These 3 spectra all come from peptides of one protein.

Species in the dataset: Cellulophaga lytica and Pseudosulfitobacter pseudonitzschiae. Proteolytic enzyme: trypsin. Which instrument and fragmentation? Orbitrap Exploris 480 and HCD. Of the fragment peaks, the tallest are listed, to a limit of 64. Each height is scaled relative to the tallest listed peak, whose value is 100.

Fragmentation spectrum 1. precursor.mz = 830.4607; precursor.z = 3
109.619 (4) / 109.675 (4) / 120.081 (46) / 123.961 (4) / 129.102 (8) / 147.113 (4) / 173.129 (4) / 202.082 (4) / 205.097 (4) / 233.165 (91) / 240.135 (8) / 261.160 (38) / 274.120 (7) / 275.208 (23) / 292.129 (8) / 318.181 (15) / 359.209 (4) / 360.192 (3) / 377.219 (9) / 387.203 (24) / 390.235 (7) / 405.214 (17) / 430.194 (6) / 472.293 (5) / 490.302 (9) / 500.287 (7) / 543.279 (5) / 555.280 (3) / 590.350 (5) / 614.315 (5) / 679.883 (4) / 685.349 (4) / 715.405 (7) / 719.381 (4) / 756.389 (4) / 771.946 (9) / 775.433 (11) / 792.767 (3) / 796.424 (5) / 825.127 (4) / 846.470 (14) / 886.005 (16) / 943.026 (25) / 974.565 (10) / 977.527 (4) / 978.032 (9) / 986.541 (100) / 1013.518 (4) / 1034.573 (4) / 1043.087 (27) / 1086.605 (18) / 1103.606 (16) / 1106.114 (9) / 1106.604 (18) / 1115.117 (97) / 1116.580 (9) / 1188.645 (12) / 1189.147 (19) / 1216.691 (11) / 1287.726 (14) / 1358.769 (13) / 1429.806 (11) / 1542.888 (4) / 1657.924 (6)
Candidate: LFGSISNIDLAAAIEKAGQSIDKK
ID confidence: 99%
Assignments:
109.619 (4) unknown / 109.675 (4) unknown / 120.081 (46) imm. F / 123.961 (4) unknown / 129.102 (8) y1-H2O / 147.113 (4) y1 / 173.129 (4) unknown / 202.082 (4) int SN / 205.097 (4) int FG / 233.165 (91) a2 / 240.135 (8) unknown / 261.160 (38) b2 / 274.120 (7) int FGS-H2O / 275.208 (23) y2 / 292.129 (8) int FGS / 318.181 (15) b3 / 359.209 (4) unknown / 360.192 (3) unknown / 377.219 (9) a4 / 387.203 (24) b4-H2O / 390.235 (7) y3 / 405.214 (17) b4 / 430.194 (6) int SNID / 472.293 (5) unknown / 490.302 (9) unknown / 500.287 (7) b5-H2O / 543.279 (5) unknown / 555.280 (3) unknown / 590.350 (5) y5 / 614.315 (5) unknown / 679.883 (4) y13++ / 685.349 (4) unknown / 715.405 (7) y14++ / 719.381 (4) unknown / 756.389 (4) unknown / 771.946 (9) y15++ / 775.433 (11) y7 / 792.767 (3) y23+++ / 796.424 (5) unknown / 825.127 (4) unknown / 846.470 (14) y8 / 886.005 (16) y17++ / 943.026 (25) y18++ / 974.565 (10) y9 / 977.527 (4) y19-H2O++ / 978.032 (9) y19-NH3++ / 986.541 (100) y19++ / 1013.518 (4) unknown / 1034.573 (4) y20-NH3++ / 1043.087 (27) y20++ / 1086.605 (18) y21++ / 1103.606 (16) y10 / 1106.114 (9) y22-H2O++ / 1106.604 (18) y22-NH3++ / 1115.117 (97) y22++ / 1116.580 (9) unknown / 1188.645 (12) y23++ / 1189.147 (19) y23++ isotope / 1216.691 (11) y11 / 1287.726 (14) y12 / 1358.769 (13) y13 / 1429.806 (11) y14 / 1542.888 (4) y15 / 1657.924 (6) y16

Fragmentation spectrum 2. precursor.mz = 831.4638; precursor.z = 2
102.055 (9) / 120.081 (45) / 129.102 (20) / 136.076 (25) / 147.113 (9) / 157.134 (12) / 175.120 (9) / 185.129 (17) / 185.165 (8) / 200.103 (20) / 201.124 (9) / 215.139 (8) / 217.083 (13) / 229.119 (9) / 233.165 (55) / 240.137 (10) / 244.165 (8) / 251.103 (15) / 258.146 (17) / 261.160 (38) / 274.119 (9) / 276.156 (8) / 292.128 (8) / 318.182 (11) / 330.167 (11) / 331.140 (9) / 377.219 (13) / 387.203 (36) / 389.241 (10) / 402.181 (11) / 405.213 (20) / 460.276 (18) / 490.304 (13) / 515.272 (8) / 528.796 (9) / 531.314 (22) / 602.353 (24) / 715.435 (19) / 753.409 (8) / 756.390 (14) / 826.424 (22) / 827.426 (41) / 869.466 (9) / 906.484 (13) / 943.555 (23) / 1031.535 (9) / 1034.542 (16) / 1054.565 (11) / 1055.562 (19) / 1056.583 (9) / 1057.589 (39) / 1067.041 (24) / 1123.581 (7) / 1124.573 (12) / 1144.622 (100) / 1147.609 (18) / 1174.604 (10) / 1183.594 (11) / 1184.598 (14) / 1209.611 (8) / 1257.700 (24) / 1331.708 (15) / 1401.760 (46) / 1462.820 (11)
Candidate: LFGSISNIDLAAAIEK
ID confidence: 99%
Assignments:
102.055 (9) imm. E / 120.081 (45) imm. F / 129.102 (20) y1-H2O / 136.076 (25) unknown / 147.113 (9) y1 / 157.134 (12) int LA-CO / 175.120 (9) unknown / 185.129 (17) int LA / 185.165 (8) unknown / 200.103 (20) unknown / 201.124 (9) int SI / 215.139 (8) unknown / 217.083 (13) unknown / 229.119 (9) int ID / 233.165 (55) a2 / 240.137 (10) unknown / 244.165 (8) unknown / 251.103 (15) unknown / 258.146 (17) y2-H2O / 261.160 (38) b2 / 274.119 (9) int FGS-H2O / 276.156 (8) y2 / 292.128 (8) int FGS / 318.182 (11) b3 / 330.167 (11) unknown / 331.140 (9) unknown / 377.219 (13) a4 / 387.203 (36) b4-H2O / 389.241 (10) y3 / 402.181 (11) unknown / 405.213 (20) b4 / 460.276 (18) y4 / 490.304 (13) unknown / 515.272 (8) unknown / 528.796 (9) unknown / 531.314 (22) y5 / 602.353 (24) y6 / 715.435 (19) y7 / 753.409 (8) unknown / 756.390 (14) unknown / 826.424 (22) unknown / 827.426 (41) unknown / 869.466 (9) unknown / 906.484 (13) unknown / 943.555 (23) y9 / 1031.535 (9) unknown / 1034.542 (16) unknown / 1054.565 (11) unknown / 1055.562 (19) unknown / 1056.583 (9) unknown / 1057.589 (39) y10 / 1067.041 (24) unknown / 1123.581 (7) unknown / 1124.573 (12) unknown / 1144.622 (100) y11 / 1147.609 (18) unknown / 1174.604 (10) unknown / 1183.594 (11) unknown / 1184.598 (14) unknown / 1209.611 (8) unknown / 1257.700 (24) y12 / 1331.708 (15) unknown / 1401.760 (46) y14 / 1462.820 (11) unknown

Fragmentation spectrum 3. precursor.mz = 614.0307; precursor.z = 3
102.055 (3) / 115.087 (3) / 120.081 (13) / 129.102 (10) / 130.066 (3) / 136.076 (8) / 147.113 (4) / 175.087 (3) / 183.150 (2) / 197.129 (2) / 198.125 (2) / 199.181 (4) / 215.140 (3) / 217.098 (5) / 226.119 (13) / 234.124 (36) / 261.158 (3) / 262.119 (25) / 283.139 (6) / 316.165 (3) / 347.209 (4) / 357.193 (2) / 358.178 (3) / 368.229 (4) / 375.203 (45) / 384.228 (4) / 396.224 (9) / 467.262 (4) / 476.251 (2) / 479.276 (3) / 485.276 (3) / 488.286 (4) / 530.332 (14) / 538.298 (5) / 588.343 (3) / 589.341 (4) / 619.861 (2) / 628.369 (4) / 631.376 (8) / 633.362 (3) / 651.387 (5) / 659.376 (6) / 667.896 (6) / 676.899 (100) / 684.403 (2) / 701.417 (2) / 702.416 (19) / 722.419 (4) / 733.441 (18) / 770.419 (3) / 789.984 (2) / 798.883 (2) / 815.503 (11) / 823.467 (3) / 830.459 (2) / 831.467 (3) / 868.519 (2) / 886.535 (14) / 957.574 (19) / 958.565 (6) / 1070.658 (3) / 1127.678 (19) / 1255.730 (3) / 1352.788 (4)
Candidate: NFLIPQGLAALATPSAKK
ID confidence: 99%
Assignments:
102.055 (3) unknown / 115.087 (3) unknown / 120.081 (13) imm. F / 129.102 (10) y1-H2O / 130.066 (3) unknown / 136.076 (8) unknown / 147.113 (4) y1 / 175.087 (3) unknown / 183.150 (2) unknown / 197.129 (2) unknown / 198.125 (2) int PQ-CO / 199.181 (4) unknown / 215.140 (3) unknown / 217.098 (5) unknown / 226.119 (13) int PQ / 234.124 (36) a2 / 261.158 (3) int FL / 262.119 (25) b2 / 283.139 (6) int PQG / 316.165 (3) unknown / 347.209 (4) a3 / 357.193 (2) b3-H2O / 358.178 (3) b3-NH3 / 368.229 (4) unknown / 375.203 (45) b3 / 384.228 (4) unknown / 396.224 (9) int IPQG / 467.262 (4) int PQGLA / 476.251 (2) unknown / 479.276 (3) unknown / 485.276 (3) unknown / 488.286 (4) b4 / 530.332 (14) y5 / 538.298 (5) int PQGLAA / 588.343 (3) unknown / 589.341 (4) unknown / 619.861 (2) y13-NH3++ / 628.369 (4) y13++ / 631.376 (8) y6 / 633.362 (3) unknown / 651.387 (5) unknown / 659.376 (6) unknown / 667.896 (6) y14-H2O++ / 676.899 (100) y14++ / 684.403 (2) y7-H2O / 701.417 (2) unknown / 702.416 (19) y7 / 722.419 (4) unknown / 733.441 (18) y15++ / 770.419 (3) b7 / 789.984 (2) y16++ / 798.883 (2) unknown / 815.503 (11) y8 / 823.467 (3) unknown / 830.459 (2) unknown / 831.467 (3) unknown / 868.519 (2) y9-H2O / 886.535 (14) y9 / 957.574 (19) y10 / 958.565 (6) unknown / 1070.658 (3) y11 / 1127.678 (19) y12 / 1255.730 (3) y13 / 1352.788 (4) y14

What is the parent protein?
Large ribosomal subunit protein bL9 (rplI, F0RHN5, Cellulophaga lytica).

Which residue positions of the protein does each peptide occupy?
NFLIPQGLAALATPSAKK (28-45), LFGSISNIDLAAAIEK (89-104), LFGSISNIDLAAAIEKAGQSIDKK (89-112).

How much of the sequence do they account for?
The covered part amounts to 42 of 150 residues (28%).